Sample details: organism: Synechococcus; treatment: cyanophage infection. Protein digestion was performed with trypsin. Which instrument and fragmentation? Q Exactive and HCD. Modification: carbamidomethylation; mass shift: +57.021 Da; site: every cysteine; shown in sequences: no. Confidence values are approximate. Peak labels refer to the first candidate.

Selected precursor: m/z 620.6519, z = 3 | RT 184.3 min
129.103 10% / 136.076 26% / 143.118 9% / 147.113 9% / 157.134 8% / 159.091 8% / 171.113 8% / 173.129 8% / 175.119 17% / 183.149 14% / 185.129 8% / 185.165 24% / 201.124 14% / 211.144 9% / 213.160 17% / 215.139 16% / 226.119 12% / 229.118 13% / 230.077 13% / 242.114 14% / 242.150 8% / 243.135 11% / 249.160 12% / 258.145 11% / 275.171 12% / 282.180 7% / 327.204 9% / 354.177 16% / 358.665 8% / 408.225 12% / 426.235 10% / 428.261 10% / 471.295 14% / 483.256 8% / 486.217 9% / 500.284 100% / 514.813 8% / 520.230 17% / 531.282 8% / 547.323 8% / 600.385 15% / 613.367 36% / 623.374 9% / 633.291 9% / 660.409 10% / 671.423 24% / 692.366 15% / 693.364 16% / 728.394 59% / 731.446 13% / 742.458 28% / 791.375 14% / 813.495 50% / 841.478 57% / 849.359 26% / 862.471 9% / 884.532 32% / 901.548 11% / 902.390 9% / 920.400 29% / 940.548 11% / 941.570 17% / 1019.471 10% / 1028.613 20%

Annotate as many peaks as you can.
[(147.113, "y1"), (275.171, "y2"), (500.284, "y4"), (613.367, "y5"), (728.394, "y6"), (841.478, "y7"), (940.548, "y8"), (243.135, "b2"), (486.217, "b5"), (633.291, "b6"), (849.359, "b8"), (920.400, "b9"), (1019.471, "b10"), (129.103, "y1-H2O"), (258.145, "y2-NH3"), (483.256, "y4-NH3"), (902.390, "b9-H2O"), (215.139, "a2"), (354.177, "int. PQQ")]

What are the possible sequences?
  IEGADFTDAVLDLPQQK	0.99
Probably mixed in: SGPLAAAAGLLAAR (2+), giving y1 175.119, b3 242.114, b5 426.235, y6 600.385, y7 671.423, y8 742.458, y9 813.495, y10 884.532